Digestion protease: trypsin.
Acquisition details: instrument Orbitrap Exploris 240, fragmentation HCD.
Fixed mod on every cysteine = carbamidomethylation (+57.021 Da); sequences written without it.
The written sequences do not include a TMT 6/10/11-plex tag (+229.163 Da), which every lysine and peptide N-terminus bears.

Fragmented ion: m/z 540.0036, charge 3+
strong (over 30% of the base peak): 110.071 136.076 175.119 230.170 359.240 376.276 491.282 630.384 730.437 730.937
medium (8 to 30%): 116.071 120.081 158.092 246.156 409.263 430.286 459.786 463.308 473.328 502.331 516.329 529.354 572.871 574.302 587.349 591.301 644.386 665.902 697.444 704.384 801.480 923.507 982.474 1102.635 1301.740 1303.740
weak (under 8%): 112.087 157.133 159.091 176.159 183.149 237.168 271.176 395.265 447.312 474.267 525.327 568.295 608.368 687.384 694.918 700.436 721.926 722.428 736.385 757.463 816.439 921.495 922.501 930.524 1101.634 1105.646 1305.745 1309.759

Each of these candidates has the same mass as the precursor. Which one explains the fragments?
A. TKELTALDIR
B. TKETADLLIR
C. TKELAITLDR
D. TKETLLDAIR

D

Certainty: 0.99
Identified fragments: y1 = 175.12; y3 = 359.24; y4 = 474.27; y5 = 587.35; y6 = 700.44; y7 = 801.48; y8 = 930.52; b3++ = 409.26; b4++ = 459.79; b5++ = 516.33; b6++ = 572.87; b7++ = 630.38; b8++ = 665.90; y1-NH3 = 158.09; y2-NH3 = 271.18; R-NH3 immonium = 112.09; whole tag = 230.17